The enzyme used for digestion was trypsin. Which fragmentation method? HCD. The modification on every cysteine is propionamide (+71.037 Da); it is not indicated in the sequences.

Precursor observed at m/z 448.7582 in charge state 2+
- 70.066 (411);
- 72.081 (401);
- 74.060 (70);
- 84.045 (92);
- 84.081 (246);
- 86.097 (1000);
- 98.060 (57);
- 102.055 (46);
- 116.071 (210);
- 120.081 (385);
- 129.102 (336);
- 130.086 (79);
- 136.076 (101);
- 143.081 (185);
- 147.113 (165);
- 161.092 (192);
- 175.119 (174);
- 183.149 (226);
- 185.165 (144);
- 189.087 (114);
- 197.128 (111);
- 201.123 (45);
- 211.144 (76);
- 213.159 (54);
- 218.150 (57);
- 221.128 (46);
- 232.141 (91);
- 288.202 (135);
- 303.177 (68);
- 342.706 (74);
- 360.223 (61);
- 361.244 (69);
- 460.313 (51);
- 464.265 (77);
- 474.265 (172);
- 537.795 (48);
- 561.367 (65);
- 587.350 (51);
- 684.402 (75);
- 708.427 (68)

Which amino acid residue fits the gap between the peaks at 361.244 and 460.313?
Gap 99.069: valine (V), residue mass 99.068.

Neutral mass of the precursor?
Applying (m/z − 1.00728) × 2 yields 895.502 Da.

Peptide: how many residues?
It contains 8 residues.

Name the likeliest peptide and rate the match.
* STFTVTLK (prob. 99%)

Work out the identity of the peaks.
86.097,Imm-L/I
72.081,Imm-V
120.081,Imm-F
129.102,y1-18
84.081,Imm-K-17
161.092,a2
147.113,y1
189.087,b2
130.086,y1-17
74.060,Imm-T
361.244,y3
708.427,y6
460.313,y4
201.123,int(TV)

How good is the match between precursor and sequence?
We calculate m/z 448.7580, so the error is +0.4 ppm.